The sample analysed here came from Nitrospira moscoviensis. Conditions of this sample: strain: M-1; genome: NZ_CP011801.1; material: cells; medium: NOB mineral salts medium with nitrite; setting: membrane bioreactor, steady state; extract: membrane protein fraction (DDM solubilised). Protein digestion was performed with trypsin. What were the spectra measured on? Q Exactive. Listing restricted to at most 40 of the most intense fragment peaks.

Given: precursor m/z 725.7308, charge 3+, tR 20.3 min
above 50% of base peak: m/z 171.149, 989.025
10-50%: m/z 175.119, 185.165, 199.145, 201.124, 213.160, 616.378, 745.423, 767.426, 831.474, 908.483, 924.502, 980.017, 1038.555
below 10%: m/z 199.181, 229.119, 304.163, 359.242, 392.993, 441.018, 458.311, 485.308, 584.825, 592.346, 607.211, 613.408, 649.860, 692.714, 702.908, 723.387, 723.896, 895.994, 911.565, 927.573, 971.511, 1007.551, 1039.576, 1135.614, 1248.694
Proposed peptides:
1. VVEGEKERIQVYEGTVIAR (0.99)
Mods: none
Calculated monoisotopic mass: 2174.1695 Da
Error: +0.5 ppm
Matched intensity: 84%
Bond coverage: 16 of 18
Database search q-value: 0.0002
Order taken from the database: G14-T15, I17-A18
Annotated peaks: a2 (171.149), y17++ (989.025), b2 (199.145), y16++ (924.502), y6 (616.378), internal-VI-CO (185.165), y8 (908.483), y1 (175.119), y7 (745.423), y14++ (831.474), y13++ (767.426), y18++ (1038.555), y17-H2O++ (980.017), internal-TV (201.124), internal-VI (213.160), y12++ (702.908), y9 (1007.551), internal-VE (229.119), y15++ (895.994), b10++ (584.825), y11 (1248.694), y3 (359.242), y10 (1135.614), y4 (458.311), y18+++ (692.714)